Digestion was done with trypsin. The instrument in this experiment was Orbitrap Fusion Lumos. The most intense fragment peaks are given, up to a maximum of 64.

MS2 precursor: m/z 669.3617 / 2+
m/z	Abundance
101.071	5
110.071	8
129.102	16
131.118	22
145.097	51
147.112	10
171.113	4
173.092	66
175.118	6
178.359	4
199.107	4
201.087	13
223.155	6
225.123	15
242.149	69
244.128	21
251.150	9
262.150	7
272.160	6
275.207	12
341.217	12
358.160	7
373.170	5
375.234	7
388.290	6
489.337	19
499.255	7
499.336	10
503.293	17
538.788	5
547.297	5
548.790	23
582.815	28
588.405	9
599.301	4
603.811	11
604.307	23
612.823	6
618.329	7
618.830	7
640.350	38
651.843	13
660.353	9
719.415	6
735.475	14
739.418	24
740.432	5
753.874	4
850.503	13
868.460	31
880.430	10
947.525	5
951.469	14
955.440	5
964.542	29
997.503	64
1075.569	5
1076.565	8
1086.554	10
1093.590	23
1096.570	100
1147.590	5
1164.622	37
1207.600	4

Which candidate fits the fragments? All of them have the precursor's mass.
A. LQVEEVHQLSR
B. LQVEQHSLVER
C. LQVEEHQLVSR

It's A: LQVEEVHQLSR. Totals of matched b and y ions: 17 for A, 9 for B and 14 for C.

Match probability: 99%
Peak assignments:
101.071 → Imm-Q
110.071 → Imm-H
175.118 → y1
225.123 → b2-NH3
242.149 → b2
262.150 → y2
341.217 → b3
358.160 → int. VEE
375.234 → y3
499.255 → y8^2+
503.293 → y4
538.788 → b9^2+
548.790 → y9^2+
599.301 → b5
603.811 → y10-H2O^2+
604.307 → y10-NH3^2+
612.823 → y10^2+
640.350 → y5
660.353 → precursor-H2O^2+
739.418 → y6
868.460 → y7
997.503 → y8
1076.565 → b9
1096.570 → y9
1207.600 → y10-NH3